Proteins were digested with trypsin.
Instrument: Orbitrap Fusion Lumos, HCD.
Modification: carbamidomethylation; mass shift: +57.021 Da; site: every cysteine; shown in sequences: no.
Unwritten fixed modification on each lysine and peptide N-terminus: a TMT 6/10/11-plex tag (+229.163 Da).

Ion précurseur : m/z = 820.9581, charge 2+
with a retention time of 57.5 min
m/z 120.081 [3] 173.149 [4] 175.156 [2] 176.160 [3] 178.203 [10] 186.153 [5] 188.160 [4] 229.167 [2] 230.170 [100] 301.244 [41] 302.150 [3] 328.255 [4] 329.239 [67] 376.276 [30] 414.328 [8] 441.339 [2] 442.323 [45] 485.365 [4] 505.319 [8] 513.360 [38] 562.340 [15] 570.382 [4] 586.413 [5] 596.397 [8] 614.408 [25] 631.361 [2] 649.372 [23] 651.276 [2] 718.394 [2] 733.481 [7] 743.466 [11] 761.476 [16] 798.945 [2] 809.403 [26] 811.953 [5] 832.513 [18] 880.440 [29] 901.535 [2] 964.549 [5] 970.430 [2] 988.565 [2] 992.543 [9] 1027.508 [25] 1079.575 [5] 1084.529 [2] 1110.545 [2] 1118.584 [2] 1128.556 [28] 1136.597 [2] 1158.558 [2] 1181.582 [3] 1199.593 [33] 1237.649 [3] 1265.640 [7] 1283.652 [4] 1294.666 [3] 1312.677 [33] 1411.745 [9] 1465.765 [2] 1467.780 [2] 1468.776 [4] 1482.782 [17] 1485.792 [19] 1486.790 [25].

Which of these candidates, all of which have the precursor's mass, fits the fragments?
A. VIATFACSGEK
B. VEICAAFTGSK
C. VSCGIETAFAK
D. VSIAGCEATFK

A
Matched fragment ions of the b and y series: 20 for A, 4 for B, 4 for C and 5 for D.

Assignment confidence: 0.99
Peak annotations: [(120.081, "Imm-F"), (230.170, "intact tag"), (301.244, "a1"), (329.239, "b1"), (376.276, "y1"), (414.328, "a2"), (442.323, "b2"), (485.365, "a3"), (505.319, "y2"), (513.360, "b3"), (562.340, "y3"), (586.413, "a4"), (596.397, "b4-H2O"), (614.408, "b4"), (631.361, "y4-H2O"), (649.372, "y4"), (733.481, "a5"), (743.466, "b5-H2O"), (761.476, "b5"), (809.403, "y5"), (811.953, "p-H2O 2+"), (832.513, "b6"), (880.440, "y6"), (964.549, "a7"), (992.543, "b7"), (1027.508, "y7"), (1079.575, "b8"), (1110.545, "y8-H2O"), (1118.584, "b9-H2O"), (1128.556, "y8"), (1136.597, "b9"), (1181.582, "y9-H2O"), (1199.593, "y9"), (1237.649, "a10"), (1265.640, "b10"), (1294.666, "y10-H2O"), (1312.677, "y10")]